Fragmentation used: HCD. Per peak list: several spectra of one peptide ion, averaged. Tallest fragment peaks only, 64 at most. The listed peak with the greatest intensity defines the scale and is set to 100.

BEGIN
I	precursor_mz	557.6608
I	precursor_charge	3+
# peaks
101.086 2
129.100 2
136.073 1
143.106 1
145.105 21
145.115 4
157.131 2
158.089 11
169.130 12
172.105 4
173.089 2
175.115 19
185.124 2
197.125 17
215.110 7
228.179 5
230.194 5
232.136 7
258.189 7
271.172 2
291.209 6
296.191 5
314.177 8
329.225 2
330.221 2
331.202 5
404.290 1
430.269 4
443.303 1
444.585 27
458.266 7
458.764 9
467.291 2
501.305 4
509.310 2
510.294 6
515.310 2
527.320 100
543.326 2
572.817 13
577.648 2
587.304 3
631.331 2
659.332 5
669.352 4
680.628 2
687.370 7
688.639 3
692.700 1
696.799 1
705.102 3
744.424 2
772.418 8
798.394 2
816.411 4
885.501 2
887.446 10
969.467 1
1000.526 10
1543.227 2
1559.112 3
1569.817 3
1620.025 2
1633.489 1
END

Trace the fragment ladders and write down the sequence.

The neutral mass is 1669.961 Da for the 3+ precursor at m/z 557.6608.

Reading from the C-terminal end, the y series starts at water plus a proton (19.018):
y1 175.115: +156.097 = R
y2 232.136: +57.021 = G
y3 331.202: +99.066 = V
y4 430.269: +99.067 = V
y5 527.320: +97.051 = P
Step from the last y ion to MH+: 1143.65 = a gap of unknown composition

b series, N-terminal residue first, counted from a proton (1.007):
b1 258.189: +257.182 = L/I with the terminal +144.10
b2 329.225: +71.036 = A
b3 458.266: +129.041 = E
b4 587.304: +129.038 = E

Between the cleavages of b 587.304 and y 527.320, by the precursor mass: 557.35 = a gap of unknown composition

What the steps support is [iTRAQ4plex]-LAEE[557.35]PVVGR; they leave the rest open. Read L as L or I.

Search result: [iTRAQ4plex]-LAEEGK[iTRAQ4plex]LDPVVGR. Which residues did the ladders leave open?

GK[iTRAQ4plex]LD weighs 557.329, for the gap of 557.35.
Whole peptide: calculated 1669.961 Da, measured 1669.961.

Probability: 99%
Peaks accounted for:
m/z 175.115: y1
m/z 232.136: y2
m/z 331.202: y3
m/z 430.269: y4
m/z 527.320: y5
m/z 258.189: b1
m/z 329.225: b2
m/z 458.266: b3
m/z 587.304: b4
m/z 458.764: b6(2+)
m/z 515.310: b7(2+)
m/z 572.817: b8(2+)
m/z 158.089: y1-NH3
m/z 215.110: y2-NH3
m/z 314.177: y3-NH3
m/z 510.294: y5-NH3
m/z 230.194: a1
m/z 169.130: int(PV-CO)
m/z 197.125: int(PV)
m/z 296.191: int(PVV)
m/z 330.221: int(GK[iTRAQ4plex])
m/z 443.303: int(GK[iTRAQ4plex]L)
m/z 501.305: int(K[iTRAQ4plex]LD)
m/z 145.105: cleaved tag